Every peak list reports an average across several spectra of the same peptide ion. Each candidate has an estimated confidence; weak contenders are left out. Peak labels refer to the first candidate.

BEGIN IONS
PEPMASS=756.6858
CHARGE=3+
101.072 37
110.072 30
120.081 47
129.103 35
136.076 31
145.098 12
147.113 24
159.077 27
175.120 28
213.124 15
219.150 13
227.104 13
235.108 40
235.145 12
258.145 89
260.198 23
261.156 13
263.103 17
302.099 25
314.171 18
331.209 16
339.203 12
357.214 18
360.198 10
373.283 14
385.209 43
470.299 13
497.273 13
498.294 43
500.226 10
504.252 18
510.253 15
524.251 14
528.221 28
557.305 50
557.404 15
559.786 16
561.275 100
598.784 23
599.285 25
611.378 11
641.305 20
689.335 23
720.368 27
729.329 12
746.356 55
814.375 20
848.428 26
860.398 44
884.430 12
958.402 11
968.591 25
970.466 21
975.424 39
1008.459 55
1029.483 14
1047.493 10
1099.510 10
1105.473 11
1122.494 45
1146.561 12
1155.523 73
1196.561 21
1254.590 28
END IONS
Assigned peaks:
175.120	y1 +R
360.198	y3 +GQ
504.252	y5 +GS
561.275	y6 +G
689.335	y7 +Q
746.356	y8 +G
860.398	y9 +N
975.424	y10 +D
1122.494	y11 +F
814.375	y15++
263.103	b2 +DF
528.221	b4 +QH
641.305	b5 +I
884.430	b7 +DK
1047.493	b8 +Y
524.251	b8++
1146.561	b9 +V
729.329	y8-NH3
958.402	y10-NH3
1105.473	y11-NH3
1029.483	b8-H2O
235.108	a2
500.226	a4
357.214	int(IDK)
101.072	immonium Q
110.072	immonium H
120.081	immonium F
136.076	immonium Y
Sequence: DFQHIDKYVFDNGQGGSGQR
Confidence in the match: confident
Mods: none
Molecular formula: C98H142N30O33
Monoisotopic mass: 2267.0356 Da

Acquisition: organism=Escherichia coli. The data were collected using HCD fragmentation.